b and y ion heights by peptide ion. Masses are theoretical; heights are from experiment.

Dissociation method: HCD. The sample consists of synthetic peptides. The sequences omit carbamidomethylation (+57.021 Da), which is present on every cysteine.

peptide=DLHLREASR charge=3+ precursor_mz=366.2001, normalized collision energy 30
BEGIN PEAKS
(434.7410 1000) = y7(2+)
(366.2116 750) = y6(2+)
(309.6695 110) = y5(2+)
(175.1190 90) = y1
(462.2307 90) = y4
(333.1881 70) = y3
(491.2831 50) = y8(2+)
(262.1510 30) = y2
(418.2247 10) = b7(2+)
(618.3318 10) = y5
END PEAKS

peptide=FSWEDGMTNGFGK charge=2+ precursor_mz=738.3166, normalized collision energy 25
BEGIN PEAKS
(926.4036 1000) = y9
(1055.4463 810) = y10
(621.2664 710) = y11(2+)
(811.3767 550) = y8
(623.3148 340) = y6
(1241.5255 300) = y11
(204.1343 240) = y2
(665.2566 200) = b5
(235.1077 190) = b2
(754.3552 160) = y7
(550.2296 150) = b4
(408.2242 130) = y4
(522.2671 130) = y5
(664.7824 130) = y12(2+)
(1328.5576 100) = y12
(421.1870 80) = b3
(351.2027 60) = y3
(853.3185 60) = b7
(147.1128 30) = y1
(1272.4990 20) = b11
END PEAKS

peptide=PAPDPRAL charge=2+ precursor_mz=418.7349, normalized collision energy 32
BEGIN PEAKS
(456.2929 1000) = y4
(169.0972 140) = b2
(334.6899 110) = y6(2+)
(668.3726 70) = y6
(739.4097 30) = y7
(571.3198 20) = y5
(381.1768 10) = b4
END PEAKS

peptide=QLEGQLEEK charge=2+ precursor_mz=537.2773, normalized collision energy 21
BEGIN PEAKS
(703.3621 1000) = y6
(832.4047 830) = y7
(518.2820 660) = y4
(405.1980 440) = y3
(276.1554 380) = y2
(416.7060 310) = y7(2+)
(242.1499 290) = b2
(147.1128 170) = y1
(428.2140 130) = b4
(646.3406 130) = y5
(371.1925 90) = b3
(945.4888 80) = y8
(798.3992 40) = b7
(473.2480 30) = y8(2+)
(927.4418 20) = b8
END PEAKS

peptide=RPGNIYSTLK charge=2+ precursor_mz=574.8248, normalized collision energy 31
BEGIN PEAKS
(889.4526 1000) = b8
(147.1128 846) = y1
(1002.5367 769) = b9
(260.1969 423) = y2
(538.3096 385) = b5
(701.3729 269) = b6
(788.4050 269) = b7
(361.2445 154) = y3
(448.2766 154) = y4
(992.5411 154) = y9
(351.1901 115) = b6(2+)
(394.7061 77) = b7(2+)
(611.3399 77) = y5
(425.2256 38) = b4
(445.2299 38) = b8(2+)
(496.7742 38) = y9(2+)
END PEAKS

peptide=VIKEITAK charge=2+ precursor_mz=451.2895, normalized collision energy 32
BEGIN PEAKS
(689.4192 1000) = y6
(561.3243 380) = y5
(345.2133 260) = y6(2+)
(147.1128 250) = y1
(401.7553 210) = y7(2+)
(319.1976 160) = y3
(802.5033 160) = y7
(213.1598 150) = b2
(432.2816 110) = y4
(218.1499 90) = y2
(470.2973 30) = b4
(755.4662 30) = b7
(583.3813 20) = b5
END PEAKS